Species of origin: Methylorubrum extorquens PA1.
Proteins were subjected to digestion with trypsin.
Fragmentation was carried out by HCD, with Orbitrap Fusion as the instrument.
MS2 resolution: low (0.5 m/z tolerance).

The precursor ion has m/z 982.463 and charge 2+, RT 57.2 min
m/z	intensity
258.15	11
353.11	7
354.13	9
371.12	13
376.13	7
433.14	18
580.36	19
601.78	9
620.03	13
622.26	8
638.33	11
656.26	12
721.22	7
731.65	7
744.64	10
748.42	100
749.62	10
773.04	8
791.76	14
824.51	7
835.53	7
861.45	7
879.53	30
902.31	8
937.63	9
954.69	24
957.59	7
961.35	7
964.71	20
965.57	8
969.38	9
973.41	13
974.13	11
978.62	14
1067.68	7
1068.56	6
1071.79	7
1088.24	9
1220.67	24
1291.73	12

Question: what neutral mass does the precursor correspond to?
1962.911 Da, i.e. (m/z − 1.00728) × 2.

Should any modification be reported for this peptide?
No, nothing to report.

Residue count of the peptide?
Its length is 18 residues.

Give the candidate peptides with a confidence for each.
  QEISNTANQVMPAFGDNK (confident)

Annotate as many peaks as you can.
376.13 = y3, 433.14 = y4, 580.36 = y5, 748.42 = y7, 879.53 = y8, 978.62 = y9, 1220.67 = y11, 1291.73 = y12, 258.15 = b2, 861.45 = y8-18, 354.13 = b3-17, 656.26 = b6-17, 1067.68 = b10-18, 973.41 = prec-18^2+, 749.62 = y7 isotope

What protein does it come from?
C-type cytochrome (BK022_03750, A0A1S1P997), residues 136 to 153; the same sequence is also encoded elsewhere (other genes: 3).